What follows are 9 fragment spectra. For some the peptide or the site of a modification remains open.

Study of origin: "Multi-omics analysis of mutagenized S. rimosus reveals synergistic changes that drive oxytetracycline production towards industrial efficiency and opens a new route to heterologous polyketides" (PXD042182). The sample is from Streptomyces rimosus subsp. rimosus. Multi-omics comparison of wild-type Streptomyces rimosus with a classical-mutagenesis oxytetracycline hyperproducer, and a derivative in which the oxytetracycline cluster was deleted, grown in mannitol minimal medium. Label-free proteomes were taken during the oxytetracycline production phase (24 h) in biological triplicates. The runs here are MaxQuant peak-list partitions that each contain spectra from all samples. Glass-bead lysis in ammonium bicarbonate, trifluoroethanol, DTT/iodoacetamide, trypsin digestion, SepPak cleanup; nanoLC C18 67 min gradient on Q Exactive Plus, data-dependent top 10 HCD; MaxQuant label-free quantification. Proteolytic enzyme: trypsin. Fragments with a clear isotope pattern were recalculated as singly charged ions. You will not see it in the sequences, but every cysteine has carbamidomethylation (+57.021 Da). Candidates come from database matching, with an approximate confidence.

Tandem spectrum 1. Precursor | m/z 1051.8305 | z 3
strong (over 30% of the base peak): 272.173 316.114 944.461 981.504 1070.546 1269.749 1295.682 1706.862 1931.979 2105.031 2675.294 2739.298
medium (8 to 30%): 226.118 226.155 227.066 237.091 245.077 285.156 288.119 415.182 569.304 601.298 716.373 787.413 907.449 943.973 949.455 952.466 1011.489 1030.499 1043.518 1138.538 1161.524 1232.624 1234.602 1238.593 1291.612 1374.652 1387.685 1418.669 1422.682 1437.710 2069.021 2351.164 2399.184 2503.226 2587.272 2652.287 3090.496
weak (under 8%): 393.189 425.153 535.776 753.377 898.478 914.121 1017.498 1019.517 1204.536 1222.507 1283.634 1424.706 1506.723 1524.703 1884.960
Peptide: (+42.01)-SDAVSSTM(+15.99)TFHPQPAGGEPKPWAFPAPER [probable, 85%]
Mods: acetylation on the N-terminus and oxidation on M8
Chemical formula: C141H205N37O44S
Calculated mass: 3152.4662 Da
Species: Streptomyces rimosus
Fragment ions:
- 569.30: y5
- 285.16: y5(2+)
- 716.37: y6
- 787.41: y7
- 1070.55: y9
- 535.78: y9(2+)
- 1295.68: y11
- 1706.86: y16
- 1931.98: y18
- 2069.02: y19
- 2652.29: y24
- 2739.30: y25
- 245.08: b2
- 316.11: b3
- 415.18: b4
- 1222.51: b11
- 2675.29: y25-64
- 227.07: b2-18
- 288.12: a3
- 1030.50: prec-64(3+)
- 226.12: int. PQ
- 226.16: int. PK

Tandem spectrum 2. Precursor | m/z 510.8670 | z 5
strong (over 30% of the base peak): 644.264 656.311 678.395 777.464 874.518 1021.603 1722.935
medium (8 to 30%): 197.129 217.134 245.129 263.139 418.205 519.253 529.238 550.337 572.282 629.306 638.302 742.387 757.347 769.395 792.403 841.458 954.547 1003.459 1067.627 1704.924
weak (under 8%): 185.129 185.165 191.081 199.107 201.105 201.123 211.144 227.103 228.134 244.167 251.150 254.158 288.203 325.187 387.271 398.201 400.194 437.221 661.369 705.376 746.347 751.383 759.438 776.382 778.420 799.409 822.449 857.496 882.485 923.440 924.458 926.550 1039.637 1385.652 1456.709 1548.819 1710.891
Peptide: ALDEAGRDPRPYDIVLLHTGADR [probable, 90%]
Mods: none
Chemical formula: C110H176N34O36
Calculated mass: 2549.2986 Da
Species: Streptomyces rimosus
Fragment ions:
- 418.21: y4
- 519.25: y5
- 656.31: y6
- 769.40: y7
- 882.49: y8
- 1722.94: y15
- 185.13: b2
- 400.19: y4-18
- 638.30: y6-18
- 751.38: y7-18
- 1704.92: y15-18
- 776.38: b14-18(2+)
- 629.31: int. PRPYD
- 742.39: int. PRPYDI

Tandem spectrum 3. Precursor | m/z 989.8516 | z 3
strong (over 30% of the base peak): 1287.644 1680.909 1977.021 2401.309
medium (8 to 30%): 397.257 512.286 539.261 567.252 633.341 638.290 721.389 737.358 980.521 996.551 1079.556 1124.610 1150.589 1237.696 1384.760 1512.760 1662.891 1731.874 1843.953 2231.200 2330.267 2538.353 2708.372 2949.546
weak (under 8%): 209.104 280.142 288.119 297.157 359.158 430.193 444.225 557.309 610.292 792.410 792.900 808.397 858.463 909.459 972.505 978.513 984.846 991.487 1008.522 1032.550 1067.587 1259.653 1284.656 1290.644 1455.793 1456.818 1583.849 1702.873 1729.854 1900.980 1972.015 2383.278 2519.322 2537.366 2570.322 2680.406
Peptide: ATDAAHAVATVAAHPGAAFLGAGTNLVDHLK [confident, 99%]
Mods: none
Chemical formula: C131H207N39O40
Calculated mass: 2966.5363 Da
Species: Streptomyces rimosus
Fragment ions:
- 397.26: y3
- 512.29: y4
- 996.55: y9
- 1067.59: y10
- 1124.61: y11
- 1237.70: y12
- 1384.76: y13
- 1455.79: y14
- 1583.85: y16
- 1680.91: y17
- 980.52: y20(2+)
- 2231.20: y23
- 2330.27: y24
- 2401.31: y25
- 2538.35: y26
- 288.12: b3
- 359.16: b4
- 430.19: b5
- 567.25: b6
- 638.29: b7
- 737.36: b8
- 808.40: b9
- 1008.52: b11
- 1079.56: b12
- 1150.59: b13
- 1287.64: b14
- 1512.76: b17
- 792.41: b18(2+)
- 1843.95: b20
- 1900.98: b21
- 1972.02: b22
- 2708.37: b29
- 1662.89: y17-18
- 2383.28: y25-18
- 539.26: a6
- 610.29: a7
- 1259.65: a14
- 209.10: int. AH
- 280.14: int. AAH
- 297.16: int. PGAA
- 444.23: int. PGAAF
- 557.31: int. PGAAFL

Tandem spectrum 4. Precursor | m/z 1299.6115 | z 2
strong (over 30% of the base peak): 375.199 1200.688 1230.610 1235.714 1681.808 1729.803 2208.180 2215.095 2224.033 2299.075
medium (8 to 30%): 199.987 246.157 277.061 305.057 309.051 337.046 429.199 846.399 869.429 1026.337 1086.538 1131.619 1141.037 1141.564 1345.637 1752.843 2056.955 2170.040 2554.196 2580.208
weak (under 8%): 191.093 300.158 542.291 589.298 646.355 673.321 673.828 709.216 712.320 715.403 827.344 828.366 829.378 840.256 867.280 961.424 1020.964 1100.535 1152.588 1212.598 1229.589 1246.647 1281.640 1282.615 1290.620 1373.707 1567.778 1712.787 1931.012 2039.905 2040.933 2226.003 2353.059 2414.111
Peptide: IADELPTEPTADDLRDQEVDEAR [confident, 99%]
Mods: none
Chemical formula: C107H172N30O45
Calculated mass: 2597.2093 Da
Species: Streptomyces rimosus
Fragment ions:
- 246.16: y2
- 375.20: y3
- 589.30: y5
- 846.40: y7
- 961.42: y8
- 1230.61: y10
- 1345.64: y11
- 673.32: y11(2+)
- 1729.80: y15
- 2056.96: y18
- 2170.04: y19
- 2299.08: y20
- 2414.11: y21
- 300.16: b3
- 429.20: b4
- 542.29: b5
- 869.43: b8
- 1752.84: b16
- 2224.03: b20
- 2353.06: b21
- 829.38: y7-17
- 1212.60: y10-18
- 1712.79: y15-17
- 2039.91: y18-17
- 1141.04: y20-18(2+)
- 1290.62: prec-18(2+)
- 673.83: y11(2+)+i

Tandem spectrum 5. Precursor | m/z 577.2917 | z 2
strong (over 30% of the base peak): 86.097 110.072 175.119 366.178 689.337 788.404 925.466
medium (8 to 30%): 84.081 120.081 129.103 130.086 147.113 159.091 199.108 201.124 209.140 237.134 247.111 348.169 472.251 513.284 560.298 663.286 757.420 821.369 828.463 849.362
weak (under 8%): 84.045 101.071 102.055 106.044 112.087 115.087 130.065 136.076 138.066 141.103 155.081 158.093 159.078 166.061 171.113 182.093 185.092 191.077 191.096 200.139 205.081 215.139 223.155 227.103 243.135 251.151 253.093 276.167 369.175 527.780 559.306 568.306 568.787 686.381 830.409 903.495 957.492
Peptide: DLHVEFHTR [confident, 99%]
Mods: none
Chemical formula: C51H76N16O15
Calculated mass: 1152.5676 Da
Species: Streptomyces rimosus
Fragment ions:
- 175.12: y1
- 276.17: y2
- 560.30: y4
- 689.34: y5
- 788.40: y6
- 925.47: y7
- 366.18: b3
- 158.09: y1-17
- 348.17: b3-18
- 201.12: a2
- 209.14: int. HV-28
- 223.16: int. LH-28
- 237.13: int. HV
- 251.15: int. LH
- 84.05: imm. E-18
- 86.10: imm. L/I
- 102.06: imm. E
- 110.07: imm. H
- 112.09: imm. R-17
- 120.08: imm. F

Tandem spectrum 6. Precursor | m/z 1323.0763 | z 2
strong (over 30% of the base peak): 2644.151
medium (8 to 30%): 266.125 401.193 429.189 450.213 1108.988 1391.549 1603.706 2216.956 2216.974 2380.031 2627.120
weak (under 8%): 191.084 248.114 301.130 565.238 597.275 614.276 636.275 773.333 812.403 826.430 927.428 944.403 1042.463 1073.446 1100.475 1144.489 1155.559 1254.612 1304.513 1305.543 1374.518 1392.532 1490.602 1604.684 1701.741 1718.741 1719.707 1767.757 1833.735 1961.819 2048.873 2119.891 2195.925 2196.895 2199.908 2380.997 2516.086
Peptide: GAHYPASKDDLVSCAEGNHADSGMR [confident, 99%]
Mods: only the fixed ones
Chemical formula: C107H165N35O40S2
Calculated mass: 2644.1394 Da
Species: Streptomyces rimosus
Fragment ions:
- 450.21: y4
- 565.24: y5
- 636.28: y6
- 773.33: y7
- 944.40: y9
- 1073.45: y10
- 1144.49: y11
- 1304.51: y12
- 1391.55: y13
- 1490.60: y14
- 1603.71: y15
- 1718.74: y16
- 1833.74: y17
- 1961.82: y18
- 2048.87: y19
- 2119.89: y20
- 2216.97: y21
- 1108.99: y21(2+)
- 2380.03: y22
- 266.13: b3
- 429.19: b4
- 597.28: b6
- 812.40: b8
- 927.43: b9
- 1042.46: b10
- 1155.56: b11
- 1254.61: b12
- 1701.74: b16
- 2195.93: b21
- 1374.52: y13-17
- 2199.91: y21-17
- 1100.48: y21-17(2+)
- 248.11: b3-18
- 401.19: a4
- 301.13: int. HY
- 614.28: int. PASKDD

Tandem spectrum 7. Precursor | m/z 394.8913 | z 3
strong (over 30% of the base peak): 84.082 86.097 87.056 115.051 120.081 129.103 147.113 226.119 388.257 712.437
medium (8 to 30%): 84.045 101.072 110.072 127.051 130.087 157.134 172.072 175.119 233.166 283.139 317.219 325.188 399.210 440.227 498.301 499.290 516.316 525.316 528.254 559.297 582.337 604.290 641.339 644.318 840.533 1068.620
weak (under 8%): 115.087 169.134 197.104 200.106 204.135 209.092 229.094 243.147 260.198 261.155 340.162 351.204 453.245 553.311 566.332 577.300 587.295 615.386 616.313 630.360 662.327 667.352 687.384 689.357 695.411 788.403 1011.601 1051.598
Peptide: GGGGNKPVQAGLK [confident, 99%]
Mods: none
Chemical formula: C50H87N17O16
Calculated mass: 1181.6517 Da
Species: Streptomyces rimosus
Fragment ions:
- 147.11: y1
- 260.20: y2
- 317.22: y3
- 388.26: y4
- 516.32: y5
- 615.39: y6
- 712.44: y7
- 840.53: y8
- 1011.60: y10
- 1068.62: y11
- 115.05: b2
- 172.07: b3
- 229.09: b4
- 667.35: b8
- 129.10: y1-18
- 130.09: y1-17
- 499.29: y5-17
- 695.41: y7-17
- 1051.60: y11-17
- 87.06: a2
- 243.15: int. NK
- 325.19: int. PVQ
- 453.25: int. PVQAG
- 566.33: int. PVQAGL
- 84.05: imm. Q-17
- 84.08: imm. K-17
- 86.10: imm. L/I
- 101.07: imm. Q

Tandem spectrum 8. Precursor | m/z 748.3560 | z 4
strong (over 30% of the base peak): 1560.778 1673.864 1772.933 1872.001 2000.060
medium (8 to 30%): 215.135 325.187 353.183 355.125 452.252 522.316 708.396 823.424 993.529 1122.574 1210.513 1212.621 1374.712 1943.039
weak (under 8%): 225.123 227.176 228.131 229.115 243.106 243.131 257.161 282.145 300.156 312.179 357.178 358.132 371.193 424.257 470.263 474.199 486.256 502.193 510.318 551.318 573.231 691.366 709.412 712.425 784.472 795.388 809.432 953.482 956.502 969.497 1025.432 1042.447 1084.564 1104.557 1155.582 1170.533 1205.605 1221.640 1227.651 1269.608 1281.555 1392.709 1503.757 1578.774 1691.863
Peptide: EGADFALHSDQGALDAGNVEGLDWPIHR [probable, 90%]
Mods: none
Chemical formula: C130H192N38O44
Calculated mass: 2989.3955 Da
Species: Streptomyces rimosus
Fragment ions:
- 312.18: y2
- 522.32: y4
- 708.40: y5
- 823.42: y6
- 993.53: y8
- 1122.57: y9
- 1221.64: y10
- 1392.71: y12
- 1578.77: y14
- 1691.86: y15
- 691.37: y5-17
- 1104.56: y9-18
- 355.13: b4-18
- 502.19: b5-18
- 573.23: b6-18
- 1025.43: b10-18
- 1210.51: b12-18
- 1281.56: b13-18
- 300.16: int. ALD
- 357.18: int. GALD
- 371.19: int. ALDA

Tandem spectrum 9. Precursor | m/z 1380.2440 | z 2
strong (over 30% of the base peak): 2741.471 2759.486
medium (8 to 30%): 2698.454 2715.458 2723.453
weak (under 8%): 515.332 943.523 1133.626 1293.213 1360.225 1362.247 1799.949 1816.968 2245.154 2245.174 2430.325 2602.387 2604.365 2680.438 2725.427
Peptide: SIEHALVTSRPTVRPGDAEIDQLVR [possible, 60%]
Fragment ions:
- 515.33: y4
- 943.52: y8
- 2430.33: y22
- 1816.97: b17
- 2245.15: b21
- 1799.95: b17-17
- 2759.49: prec